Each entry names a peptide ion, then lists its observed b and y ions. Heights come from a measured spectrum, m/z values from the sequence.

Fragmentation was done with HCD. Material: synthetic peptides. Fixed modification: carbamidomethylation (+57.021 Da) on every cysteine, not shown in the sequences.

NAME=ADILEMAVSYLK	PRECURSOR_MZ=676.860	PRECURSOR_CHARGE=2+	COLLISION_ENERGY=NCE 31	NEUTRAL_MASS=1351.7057
Ion m/z	Abundance	assignment
147.11	0.14	y1
187.07	0.09	b2
260.20	0.11	y2
300.16	0.71	b3
413.24	0.10	b4
423.26	0.13	y3
510.29	0.32	y4
542.28	0.09	b5
609.36	0.15	y5
680.40	0.33	y6
811.44	0.58	y7
940.48	1.00	y8
1053.56	0.64	y9
1166.65	0.05	y10
//

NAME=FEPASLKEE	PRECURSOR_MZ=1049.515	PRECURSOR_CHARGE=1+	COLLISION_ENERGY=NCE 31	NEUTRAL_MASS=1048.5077
Ion m/z	Abundance	assignment
277.12	0.18	b2
374.17	0.07	b3
405.20	0.59	y3
445.21	0.08	b4
518.28	0.16	y4
532.24	0.13	b5
605.31	0.21	y5
645.32	0.17	b6
676.35	0.03	y6
773.42	1.00	b7
902.46	0.26	b8
//

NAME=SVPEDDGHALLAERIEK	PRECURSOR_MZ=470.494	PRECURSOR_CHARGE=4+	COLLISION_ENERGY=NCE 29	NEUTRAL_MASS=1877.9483
Ion m/z	Abundance	assignment
147.11	0.13	y1
187.11	0.32	b2
273.17	0.01	y4(2+)
412.91	0.09	y11(3+)
429.76	0.08	y7(2+)
451.25	0.01	y12(3+)
486.30	0.08	y8(2+)
489.59	0.11	y13(3+)
521.82	0.15	y9(2+)
532.61	0.02	y14(3+)
545.34	0.02	y4
564.96	1.00	y15(3+)
590.35	0.05	y10(2+)
618.86	0.09	y11(2+)
674.38	0.08	y5
676.37	0.09	y12(2+)
733.88	0.32	y13(2+)
745.42	0.29	y6
798.40	0.28	y14(2+)
858.50	0.28	y7
971.59	0.13	y8
1042.63	0.10	y9
//

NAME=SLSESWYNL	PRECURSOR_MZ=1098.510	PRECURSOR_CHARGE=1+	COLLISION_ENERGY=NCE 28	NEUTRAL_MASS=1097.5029
Ion m/z	Abundance	assignment
201.12	0.57	b2
246.14	0.76	y2
288.16	0.50	b3
409.21	0.80	y3
417.20	0.70	b4
504.23	0.96	b5
595.29	0.63	y4
682.32	0.20	y5
690.31	1.00	b6
853.37	0.83	b7
//

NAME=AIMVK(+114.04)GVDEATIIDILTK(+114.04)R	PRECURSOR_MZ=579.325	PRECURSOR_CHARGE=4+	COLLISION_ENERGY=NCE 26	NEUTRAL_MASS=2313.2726
Ion m/z	Abundance	assignment
175.12	0.10	y1
185.13	0.70	b2
259.66	0.03	y3(2+)
316.17	0.19	b3
316.20	0.10	y4(2+)
329.19	0.01	b5(2+)
372.74	0.10	y5(2+)
407.24	0.01	b7(2+)
415.24	0.13	b4
417.26	0.18	y2
430.25	0.08	y6(2+)
464.75	0.02	b8(2+)
486.80	0.29	y7(2+)
501.28	0.03	y12(3+)
518.30	0.97	y3
529.27	0.03	b9(2+)
543.34	0.14	y8(2+)
564.79	0.02	b10(2+)
593.86	0.20	y9(2+)
615.31	0.08	b11(2+)
629.38	0.19	y10(2+)
631.39	0.91	y4
634.02	0.23	y15(3+)
657.38	0.12	b5
667.04	0.28	y16(3+)
671.86	0.06	b12(2+)
710.72	1.00	y17(3+)
728.40	0.03	b13(2+)
744.47	0.31	y5
748.42	0.04	y18(3+)
751.41	0.35	y12(2+)
785.91	0.09	b14(2+)
800.95	0.03	y13(2+)
813.47	0.09	b7
829.46	0.17	y14(2+)
842.45	0.03	b15(2+)
859.50	0.82	y6
928.49	0.07	b8
950.53	0.10	y15(2+)
972.58	0.48	y7
1057.53	0.03	b9
1085.67	0.05	y8
1128.57	0.03	b10
1186.72	0.03	y9
1229.62	0.05	b11
1342.70	0.02	b12
//